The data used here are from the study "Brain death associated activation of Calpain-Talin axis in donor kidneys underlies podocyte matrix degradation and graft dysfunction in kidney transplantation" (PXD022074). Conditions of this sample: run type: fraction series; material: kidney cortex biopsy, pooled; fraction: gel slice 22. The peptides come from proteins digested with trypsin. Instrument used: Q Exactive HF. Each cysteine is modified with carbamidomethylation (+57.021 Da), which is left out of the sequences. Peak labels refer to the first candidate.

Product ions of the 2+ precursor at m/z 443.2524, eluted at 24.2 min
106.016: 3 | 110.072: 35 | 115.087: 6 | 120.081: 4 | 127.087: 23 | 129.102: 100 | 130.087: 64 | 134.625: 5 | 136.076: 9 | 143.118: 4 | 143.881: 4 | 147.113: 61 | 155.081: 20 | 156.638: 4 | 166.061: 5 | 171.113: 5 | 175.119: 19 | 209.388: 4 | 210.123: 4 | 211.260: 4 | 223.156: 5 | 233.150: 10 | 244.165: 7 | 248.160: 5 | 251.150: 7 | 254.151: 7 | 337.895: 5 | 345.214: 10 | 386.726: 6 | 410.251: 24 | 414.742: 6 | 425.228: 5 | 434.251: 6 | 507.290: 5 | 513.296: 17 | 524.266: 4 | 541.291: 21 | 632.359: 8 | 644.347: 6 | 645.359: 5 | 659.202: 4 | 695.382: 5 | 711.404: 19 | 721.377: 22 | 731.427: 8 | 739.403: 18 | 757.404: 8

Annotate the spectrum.
a2	127.087
y1-H2O	129.102
y1-NH3	130.087
y1	147.113
b2	155.081
y2	248.160
b3	254.151
y3	345.214
b4	410.251
y7 2+	414.742
prec-H2O 2+	434.251
a5	513.296
b5-NH3	524.266
b5	541.291
y5	632.359
b7-H2O	721.377
y6	731.427
b7	739.403

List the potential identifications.
GPVRMPTK, 99%

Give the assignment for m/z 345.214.
m/z 345.214 is assigned as y3, that is, the last 3 residues (PTK), charge 1+.

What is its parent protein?
Small ribosomal subunit protein uS10 (RPS20, P60866), residues 52 to 59.

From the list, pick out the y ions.
y1, y2, y3, y5, y6 and y7.

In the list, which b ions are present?
b2, b3, b4, b5 and b7.